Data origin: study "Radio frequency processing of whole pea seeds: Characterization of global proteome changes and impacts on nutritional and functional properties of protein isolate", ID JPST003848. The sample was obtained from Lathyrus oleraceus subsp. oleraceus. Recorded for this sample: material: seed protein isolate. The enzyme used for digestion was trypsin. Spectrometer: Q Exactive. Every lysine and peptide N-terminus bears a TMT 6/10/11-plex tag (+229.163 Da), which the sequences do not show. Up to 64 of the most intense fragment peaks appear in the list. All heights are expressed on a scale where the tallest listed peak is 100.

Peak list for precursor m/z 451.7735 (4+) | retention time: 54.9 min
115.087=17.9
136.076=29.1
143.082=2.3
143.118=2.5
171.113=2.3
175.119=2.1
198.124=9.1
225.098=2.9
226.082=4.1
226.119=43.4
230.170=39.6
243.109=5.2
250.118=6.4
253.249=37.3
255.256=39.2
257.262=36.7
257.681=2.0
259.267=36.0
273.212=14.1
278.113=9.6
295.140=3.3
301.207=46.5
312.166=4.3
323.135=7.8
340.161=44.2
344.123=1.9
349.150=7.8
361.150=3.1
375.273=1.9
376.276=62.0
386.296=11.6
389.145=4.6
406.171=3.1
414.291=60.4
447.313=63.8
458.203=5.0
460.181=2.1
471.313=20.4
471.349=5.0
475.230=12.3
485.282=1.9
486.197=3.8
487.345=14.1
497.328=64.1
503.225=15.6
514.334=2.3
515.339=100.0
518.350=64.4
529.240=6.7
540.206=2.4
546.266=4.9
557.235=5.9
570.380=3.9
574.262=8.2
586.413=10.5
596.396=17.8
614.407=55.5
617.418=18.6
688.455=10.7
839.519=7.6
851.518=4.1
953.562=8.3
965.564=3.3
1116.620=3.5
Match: ALTVPQNYAVAAK, very high, 99%
Molecular formula: C77[13C]8H140N18[15N]2O22 | Calculated mass: 1803.0660 Da | Bond coverage: 11 of 12 | Precursor neutral mass: 1803.065 Da | Order not fixed by the main ion series: P5-Q6
Peak identities: int AA-CO at 115.087, imm. Y at 136.076, int AA at 143.082, int AV-CO at 143.118, int AV at 171.113, int PQ-CO at 198.124, int PQ at 226.119, tag ion at 230.170, int QN at 243.109, int NY-CO at 250.118, a1 at 273.212, int NY at 278.113, b1 at 301.207, int PQN at 340.161, int NYA at 349.150, y1 at 376.276, a2 at 386.296, int QNY at 406.171, b2 at 414.291, y2 at 447.313, a3 at 487.345, b3-H2O at 497.328, int PQNY at 503.225, b3 at 515.339, y3 at 518.350, int PQNYA at 574.262, a4 at 586.413, b4-H2O at 596.396, b4 at 614.407, y4 at 617.418, y5 at 688.455, b6 at 839.519, y6 at 851.518, b7 at 953.562, y7 at 965.564, b8 at 1116.620